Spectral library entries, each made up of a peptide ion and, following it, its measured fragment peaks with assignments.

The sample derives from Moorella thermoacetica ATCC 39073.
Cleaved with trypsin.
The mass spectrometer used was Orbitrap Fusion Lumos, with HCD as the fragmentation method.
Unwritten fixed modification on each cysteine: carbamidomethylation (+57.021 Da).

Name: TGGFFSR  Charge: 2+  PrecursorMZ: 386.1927
  110.072|4.1
  120.081|34.8 (imm(F))
  129.103|9.8
  131.082|28.0 (a2)
  136.076|16.8
  143.118|12.0
  147.113|5.6
  156.077|18.6
  158.092|7.9 (y1-17)
  159.077|32.3 (b2)
  166.087|4.4
  171.113|4.8
  175.119|38.2 (y1)
  177.103|11.3
  198.088|6.2 (b3-18)
  199.181|31.5
  215.139|8.9
  216.098|17.2 (b3)
  227.176|7.1
  235.120|27.7
  245.125|13.5 (y2-17)
  247.590|7.7
  253.130|54.9
  255.153|9.2
  262.119|6.2 (int. GGF)
  262.151|16.5 (y2)
  341.155|9.9
  341.647|4.8
  350.092|4.4
  356.161|19.8
  356.654|8.6
  392.194|11.7 (y3-17)
  404.066|7.9
  409.220|50.0 (y3)
  473.215|4.3
  500.356|11.6
  544.250|12.2
  556.288|26.6 (y4)
  613.310|73.2 (y5)
  670.331|100.0 (y6)
Chance of being right: 0.99

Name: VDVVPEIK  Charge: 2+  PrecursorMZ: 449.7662
  120.081|10.7
  127.087|8.7
  129.102|14.4 (y1-18)
  130.087|7.7 (y1-17)
  136.076|8.5
  147.113|14.1 (y1)
  155.082|9.8
  169.097|12.4
  171.149|5.2
  175.119|15.5
  183.149|45.7
  187.108|22.4 (a2)
  211.144|18.4
  215.103|27.3 (b2)
  215.138|8.2
  227.103|24.6 (int. PE)
  244.165|20.8
  260.197|29.0 (y2)
  312.156|6.7
  314.171|16.1 (b3)
  333.193|7.6
  340.186|17.0 (int. PEI)
  349.234|13.4
  418.224|5.2
  430.275|6.7
  486.293|100.0 (y4)
  487.316|10.4
  504.254|13.2
  536.284|5.7
  552.776|8.0
  553.277|10.2
  575.293|18.3
  585.361|20.8 (y5)
  600.405|8.9
  644.375|7.2
  684.433|23.9 (y6)
  688.379|36.3
  690.359|5.1
  799.456|34.9 (y7)
  801.463|10.7
Chance of being right: 0.99

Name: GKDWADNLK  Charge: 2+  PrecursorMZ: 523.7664
  110.072|6.6
  129.103|100.0 (y1-18)
  130.087|14.4 (y1-17)
  136.076|10.9
  141.103|6.3
  147.113|23.3 (y1)
  157.061|7.1
  169.097|10.1 (b2-17)
  175.119|11.9
  186.124|34.4 (b2)
  201.123|7.8
  203.067|10.9
  215.140|8.3
  235.119|5.7
  243.134|9.4
  260.196|6.2 (y2)
  267.116|7.5
  272.125|5.9
  272.172|10.3
  283.140|8.7 (b3-18)
  289.189|7.2
  301.151|21.0 (b3)
  302.114|6.7 (int. DW)
  316.151|6.1
  358.210|5.5
  374.240|13.4 (y3)
  377.165|8.2
  488.284|19.6
  489.271|15.5 (y4)
  495.257|7.8 (y8^2+)
  560.305|28.5 (y5)
  601.368|27.2
  715.306|6.2
  730.411|30.6
  746.385|41.4 (y6)
  753.428|6.3
  772.387|5.9
  812.409|8.3
  843.511|6.6
  861.411|86.5 (y7)
Chance of being right: 0.99

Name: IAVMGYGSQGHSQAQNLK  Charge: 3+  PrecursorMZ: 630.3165
  129.103|11.0 (y1-18)
  130.086|7.6 (y1-17)
  136.076|14.6 (imm(Y))
  143.118|8.0
  147.113|16.2 (y1)
  155.118|17.1
  157.134|51.6 (a2)
  185.129|100.0 (b2)
  193.097|10.9
  203.121|26.7 (int. VM-28)
  231.116|9.7 (int. VM)
  239.176|15.3
  260.197|13.6 (y2)
  284.197|35.0 (b3)
  288.139|8.1 (int. VMG)
  374.239|15.7 (y3)
  502.299|8.7 (y4)
  573.338|13.0 (y5)
  599.306|9.7 (y11^2+)
  618.812|8.8 (y12-18^2+)
  619.301|8.1 (y12-17^2+)
  627.813|33.3 (y12^2+)
  701.406|9.9
  709.346|23.0 (y13^2+)
  720.342|7.1
  728.850|11.9 (y14-18^2+)
  729.349|15.0 (y14-17^2+)
  737.856|86.1 (y14^2+)
  788.427|35.4 (y7)
  794.369|11.4 (y15-18^2+)
  803.376|63.0 (y15^2+)
  852.910|16.7 (y16^2+)
  888.433|9.6 (y17^2+)
  925.488|18.7 (y8)
  982.506|36.0 (y9)
  1093.541|6.6 (y10-17)
  1101.469|7.6
  1215.525|7.7
  1254.621|19.9 (y12)
  1474.701|7.7 (y14)
Chance of being right: 0.99

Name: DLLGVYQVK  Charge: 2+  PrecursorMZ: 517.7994
  120.081|3.8
  129.103|5.6 (y1-18)
  136.076|21.6 (imm(Y))
  147.113|6.9 (y1)
  157.134|3.5
  171.113|3.2 (int. LG)
  175.120|3.4
  183.113|5.0
  183.149|17.0
  197.129|5.4
  201.124|100.0 (a2)
  211.144|6.1
  225.123|4.2
  229.119|41.4 (b2)
  246.181|7.9 (y2)
  292.130|15.6 (int. YQ)
  310.177|3.9 (y5-17^2+)
  312.193|4.2
  342.204|3.6 (b3)
  356.229|4.1 (y3-18)
  357.214|5.2 (y3-17)
  374.242|6.1 (y3)
  391.197|5.7 (int. VYQ)
  399.224|5.4 (b4)
  401.204|4.1
  403.743|3.4 (y7^2+)
  448.221|8.5 (int. GVYQ)
  530.261|3.2
  537.304|28.1 (y4)
  547.293|7.7
  561.304|3.5
  636.372|13.0 (y5)
  660.373|3.2
  662.329|3.3
  693.394|92.2 (y6)
  722.410|3.9
  733.366|3.8
  806.478|50.8 (y7)
  823.457|19.0
  936.539|6.6
Chance of being right: 0.99